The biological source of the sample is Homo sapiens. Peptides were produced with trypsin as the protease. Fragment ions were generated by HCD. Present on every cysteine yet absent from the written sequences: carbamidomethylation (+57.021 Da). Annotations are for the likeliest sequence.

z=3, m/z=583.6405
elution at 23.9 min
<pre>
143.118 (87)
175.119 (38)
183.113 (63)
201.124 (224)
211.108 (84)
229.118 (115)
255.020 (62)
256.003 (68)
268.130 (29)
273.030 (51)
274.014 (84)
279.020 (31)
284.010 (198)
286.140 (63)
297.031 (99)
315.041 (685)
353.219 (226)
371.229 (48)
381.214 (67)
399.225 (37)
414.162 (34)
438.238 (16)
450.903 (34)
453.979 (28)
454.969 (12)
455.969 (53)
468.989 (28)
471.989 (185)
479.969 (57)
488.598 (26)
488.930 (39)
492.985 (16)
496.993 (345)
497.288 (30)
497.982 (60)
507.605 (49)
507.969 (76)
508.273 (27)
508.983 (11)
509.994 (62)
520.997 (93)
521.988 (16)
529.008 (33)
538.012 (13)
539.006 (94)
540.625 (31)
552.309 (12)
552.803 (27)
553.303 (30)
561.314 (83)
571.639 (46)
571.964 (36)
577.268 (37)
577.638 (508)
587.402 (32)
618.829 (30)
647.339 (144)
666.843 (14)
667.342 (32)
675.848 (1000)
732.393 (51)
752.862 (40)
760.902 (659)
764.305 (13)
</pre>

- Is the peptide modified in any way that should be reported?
  Nope.

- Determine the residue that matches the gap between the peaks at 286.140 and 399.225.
  The gap amounts to 113.085; the matching residue is leucine or isoleucine (L/I) at residue mass 113.084.

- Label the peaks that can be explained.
  175.119 [y1+ +R] | 587.402 [y5+] | 497.288 [y9++] | 561.314 [y10++ +Q] | 618.829 [y11++ +D] | 647.339 [y12++ +G] | 675.848 [y13++ +G] | 732.393 [y14++ +I] | 488.598 [y14+++] | 760.902 [y15++ +G] | 507.605 [y15+++] | 540.625 [y16+++ +V] | 229.118 [b2+ +EV] | 286.140 [b3+ +G] | 399.225 [b4+ +I] | 552.309 [y10-H2O++] | 552.803 [y10-NH3++] | 666.843 [y13-H2O++] | 667.342 [y13-NH3++] | 211.108 [b2-H2O+] | 268.130 [b3-H2O+] | 381.214 [b4-H2O+] | 438.238 [b5-H2O+] | 201.124 [a2+] | 371.229 [a4+] | 577.638 [precursor-H2O+++] | 488.930 [y14+++ M+1] | 553.303 [y10-NH3++ M+1]

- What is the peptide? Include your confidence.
  EVGIGGDQGPHDKGVKR, 99%